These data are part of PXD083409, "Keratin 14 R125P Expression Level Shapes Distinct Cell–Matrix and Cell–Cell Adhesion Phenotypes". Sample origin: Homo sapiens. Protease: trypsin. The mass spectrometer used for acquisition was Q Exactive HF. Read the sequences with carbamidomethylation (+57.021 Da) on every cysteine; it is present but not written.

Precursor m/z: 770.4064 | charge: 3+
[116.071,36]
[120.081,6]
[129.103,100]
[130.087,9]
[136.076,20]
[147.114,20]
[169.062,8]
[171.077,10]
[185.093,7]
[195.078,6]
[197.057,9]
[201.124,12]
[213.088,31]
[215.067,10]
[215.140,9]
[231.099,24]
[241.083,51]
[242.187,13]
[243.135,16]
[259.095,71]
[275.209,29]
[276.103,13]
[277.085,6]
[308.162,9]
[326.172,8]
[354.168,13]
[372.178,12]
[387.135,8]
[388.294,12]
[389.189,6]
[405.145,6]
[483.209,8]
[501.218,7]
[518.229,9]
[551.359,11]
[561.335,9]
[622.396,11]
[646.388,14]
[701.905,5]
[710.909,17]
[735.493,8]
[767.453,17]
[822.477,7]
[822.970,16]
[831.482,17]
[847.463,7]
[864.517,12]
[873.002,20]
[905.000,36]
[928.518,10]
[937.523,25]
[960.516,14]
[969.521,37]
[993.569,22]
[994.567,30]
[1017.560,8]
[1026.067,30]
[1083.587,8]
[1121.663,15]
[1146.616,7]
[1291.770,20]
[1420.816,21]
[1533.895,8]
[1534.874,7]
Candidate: (ac)-TDLEM(ox)QIEGLKEELAYLKK (confidence 80%)
Precursor neutral mass: 2308.197 Da
Interpreted peaks: 129.103 -> y1-H2O+; 259.095 -> b2+; 241.083 -> b2-H2O+; 969.521 -> y16++; 905.000 -> y15++; 116.071 -> a1+; 1026.067 -> y17++; 275.209 -> y2+; 937.523 -> y16-CH4SO++; 231.099 -> a2+; 993.569 -> y8+; 1420.816 -> y12+; 147.114 -> y1+; 136.076 -> imm Y; 1291.770 -> y11+; 873.002 -> y15-CH4SO++; 710.909 -> y12++; 767.453 -> y13++; 831.482 -> y14++; 243.135 -> int(LE); 822.970 -> y14-NH3++; 1121.663 -> y9+; 960.516 -> y16-H2O++; 646.388 -> y11++; 242.187 -> int(LK); 354.168 -> b3-H2O+; 276.103 -> int(M(ox)Q); 372.178 -> b3+; 864.517 -> y7+; 388.294 -> y3+; 622.396 -> y5+; 551.359 -> y4+; 518.229 -> int(LEM(ox)Q); 561.335 -> y9++; 130.087 -> y1-NH3+; 215.140 -> int(LE-CO); 387.135 -> int(EM(ox)Q-H2O); 483.209 -> b4-H2O+; 1017.560 -> y17-NH3++; 1533.895 -> y13+; 1083.587 -> y18++; 501.218 -> b4+; 822.477 -> y14-H2O++; 277.085 -> int(EM(ox)); 405.145 -> int(EM(ox)Q); 389.189 -> int(M(ox)QI); 701.905 -> y12-H2O++